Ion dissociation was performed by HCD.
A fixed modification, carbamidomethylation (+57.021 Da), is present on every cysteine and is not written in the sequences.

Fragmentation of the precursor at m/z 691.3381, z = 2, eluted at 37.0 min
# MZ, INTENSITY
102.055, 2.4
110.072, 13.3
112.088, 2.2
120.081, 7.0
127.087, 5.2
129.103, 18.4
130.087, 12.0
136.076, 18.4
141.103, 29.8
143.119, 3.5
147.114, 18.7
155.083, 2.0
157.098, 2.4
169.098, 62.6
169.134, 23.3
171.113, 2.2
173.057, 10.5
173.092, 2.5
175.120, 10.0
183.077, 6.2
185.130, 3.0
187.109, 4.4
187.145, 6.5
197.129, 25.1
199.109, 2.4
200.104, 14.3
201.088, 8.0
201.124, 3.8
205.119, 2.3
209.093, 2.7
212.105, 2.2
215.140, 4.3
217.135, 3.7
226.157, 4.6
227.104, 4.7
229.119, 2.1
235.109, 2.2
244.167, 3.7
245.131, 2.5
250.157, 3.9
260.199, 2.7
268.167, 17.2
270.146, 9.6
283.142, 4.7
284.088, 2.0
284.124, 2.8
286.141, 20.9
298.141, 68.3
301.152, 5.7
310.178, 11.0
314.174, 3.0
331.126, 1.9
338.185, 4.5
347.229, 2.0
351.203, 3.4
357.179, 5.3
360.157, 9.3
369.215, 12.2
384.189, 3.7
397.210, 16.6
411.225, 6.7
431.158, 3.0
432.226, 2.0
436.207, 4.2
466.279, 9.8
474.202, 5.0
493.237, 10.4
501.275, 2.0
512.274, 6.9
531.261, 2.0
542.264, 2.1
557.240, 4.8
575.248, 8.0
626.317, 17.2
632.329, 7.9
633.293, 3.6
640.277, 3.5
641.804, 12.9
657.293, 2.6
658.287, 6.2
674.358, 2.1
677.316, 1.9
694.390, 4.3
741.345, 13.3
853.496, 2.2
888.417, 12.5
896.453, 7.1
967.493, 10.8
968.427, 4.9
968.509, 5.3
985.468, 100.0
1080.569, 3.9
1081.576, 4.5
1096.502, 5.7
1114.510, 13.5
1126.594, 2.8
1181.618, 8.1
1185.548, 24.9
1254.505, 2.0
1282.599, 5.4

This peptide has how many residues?
The peptide is 12 residues long.

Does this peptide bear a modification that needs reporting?
Nope.

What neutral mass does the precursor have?
The expression (m/z − 1.00728) × 2 evaluates to 1380.662 Da.

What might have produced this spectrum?
VPAEPFDNTTYK
Confidence in the match: 99%

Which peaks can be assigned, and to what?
{"y1": 147.114, "y2": 310.178, "y3": 411.225, "y4": 512.274, "y5": 626.317, "y6": 741.345, "y7": 888.417, "y8": 985.468, "y8++": 493.237, "y9": 1114.510, "y10": 1185.548, "y11": 1282.599, "y11++": 641.804, "b2": 197.129, "b3": 268.167, "b4": 397.210, "y1-H2O": 129.103, "y1-NH3": 130.087, "y9-H2O": 1096.502, "y11-NH3++": 633.293, "b3-H2O": 250.157, "a2": 169.134, "a4": 369.215, "int. PA-CO": 141.103, "int. PA": 169.098, "int. AE-CO": 173.092, "int. AE-H2O": 183.077, "int. EP-CO": 199.109, "int. AE": 201.088, "int. EP-H2O": 209.093, "int. PF-CO": 217.135, "int. EP": 227.104, "int. PF": 245.131, "int. PAE": 298.141, "int. DNT": 331.126, "int. PFD": 360.157, "int. PFDN": 474.202, "int. PAEPF": 542.264, "int. PFDNT": 575.248, "int. PAEPFD": 657.293, "Imm-E": 102.055, "Imm-F": 120.081, "Imm-Y": 136.076}